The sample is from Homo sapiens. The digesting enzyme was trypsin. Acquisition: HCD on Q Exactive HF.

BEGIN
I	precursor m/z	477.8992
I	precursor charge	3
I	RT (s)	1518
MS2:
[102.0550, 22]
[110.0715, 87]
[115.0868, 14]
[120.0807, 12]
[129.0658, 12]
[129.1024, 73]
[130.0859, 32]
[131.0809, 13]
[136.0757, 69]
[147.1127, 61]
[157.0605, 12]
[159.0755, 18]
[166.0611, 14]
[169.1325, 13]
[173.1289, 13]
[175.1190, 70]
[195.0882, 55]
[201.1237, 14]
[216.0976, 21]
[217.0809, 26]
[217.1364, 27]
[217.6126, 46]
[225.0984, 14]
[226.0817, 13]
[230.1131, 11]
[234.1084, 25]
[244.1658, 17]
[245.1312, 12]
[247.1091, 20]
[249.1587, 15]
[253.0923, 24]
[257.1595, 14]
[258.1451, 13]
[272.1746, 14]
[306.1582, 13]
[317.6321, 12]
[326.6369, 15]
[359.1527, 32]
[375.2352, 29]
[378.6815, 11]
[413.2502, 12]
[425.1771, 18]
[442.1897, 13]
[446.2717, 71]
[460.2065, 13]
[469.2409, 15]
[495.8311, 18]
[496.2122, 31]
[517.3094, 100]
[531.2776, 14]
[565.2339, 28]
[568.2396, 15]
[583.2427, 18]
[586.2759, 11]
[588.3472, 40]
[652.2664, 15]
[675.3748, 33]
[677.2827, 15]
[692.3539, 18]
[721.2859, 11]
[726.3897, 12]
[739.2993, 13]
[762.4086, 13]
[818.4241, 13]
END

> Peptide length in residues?
A total of 15 residues.

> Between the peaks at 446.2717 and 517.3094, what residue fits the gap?
The difference is 71.0377, which corresponds to alanine (A), residue mass 71.0371.

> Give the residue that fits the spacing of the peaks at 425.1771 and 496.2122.
A residue mass of 71.0371, that of alanine (A), matches the observed gap of 71.0351.

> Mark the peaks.
175.1190 [y1 +R] | 375.2352 [y3 +TV] | 446.2717 [y4 +A] | 517.3094 [y5 +A] | 588.3472 [y6 +A] | 675.3748 [y7 +S] | 762.4086 [y8 +S] | 253.0923 [b2 +HD] | 425.1771 [b4 +AT] | 496.2122 [b5 +A] | 583.2427 [b6 +S] | 257.1595 [y2-NH3] | 565.2339 [b6-H2O] | 652.2664 [b7-H2O] | 326.6369 [b7-H2O^2+] | 739.2993 [b8-H2O] | 225.0984 [a2] | 230.1131 [internal SAA] | 359.1527 [internal DATA] | 110.0715 [immonium H]

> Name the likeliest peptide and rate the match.
HDATASSSSAAATVR (confidence 0.99)